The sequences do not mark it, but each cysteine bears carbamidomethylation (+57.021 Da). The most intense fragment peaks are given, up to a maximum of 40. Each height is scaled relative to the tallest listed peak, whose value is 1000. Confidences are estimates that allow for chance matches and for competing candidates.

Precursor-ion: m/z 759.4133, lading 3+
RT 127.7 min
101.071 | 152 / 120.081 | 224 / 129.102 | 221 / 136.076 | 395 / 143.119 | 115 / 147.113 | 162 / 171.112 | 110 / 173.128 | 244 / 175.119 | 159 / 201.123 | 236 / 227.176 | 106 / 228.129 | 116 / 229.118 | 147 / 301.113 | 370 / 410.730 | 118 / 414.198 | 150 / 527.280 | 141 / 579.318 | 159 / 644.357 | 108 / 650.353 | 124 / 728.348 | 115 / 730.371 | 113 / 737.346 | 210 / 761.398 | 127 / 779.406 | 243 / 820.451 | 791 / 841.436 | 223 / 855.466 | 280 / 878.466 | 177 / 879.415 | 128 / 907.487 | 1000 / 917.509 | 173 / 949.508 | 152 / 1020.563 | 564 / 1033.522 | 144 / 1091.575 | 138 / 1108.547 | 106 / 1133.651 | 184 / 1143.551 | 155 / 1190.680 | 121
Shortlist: {"DGQILSNISSQLLSPTAFSAVK": "90%"}
Elemental formula: C100H166N26O34; Calculated monoisotopic mass: 2275.2060 Da; Mass error: +5.3 ppm; Explained intensity: 62%; Bonds covered: 10 of 21
Peak assignments: 101.071 [immonium Q], 120.081 [immonium F], 129.102 [y1-H2O], 143.119 [int. AV-CO], 147.113 [y1], 171.112 [int. AV], 173.128 [int. LS-CO], 201.123 [int. LS], 227.176 [int. IL], 301.113 [b3], 410.730 [y8^2+], 414.198 [b4], 527.280 [b5], 728.348 [b7], 820.451 [y8], 841.436 [b8], 907.487 [y9], 1020.563 [y10], 1133.651 [y11], 1143.551 [b11]
Likely co-fragmented peptide: ADVTDGEEGAAAVAAAVEAFGSLR [z=3] - 175.119 [y1], 579.318 [y5], 779.406 [y7], 878.466 [y8], 949.508 [y9], 1091.575 [y11]

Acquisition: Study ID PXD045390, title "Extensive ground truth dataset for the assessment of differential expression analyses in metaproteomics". Cleavage enzyme: trypsin. Instrument: Orbitrap Exploris 480; fragmentation: HCD.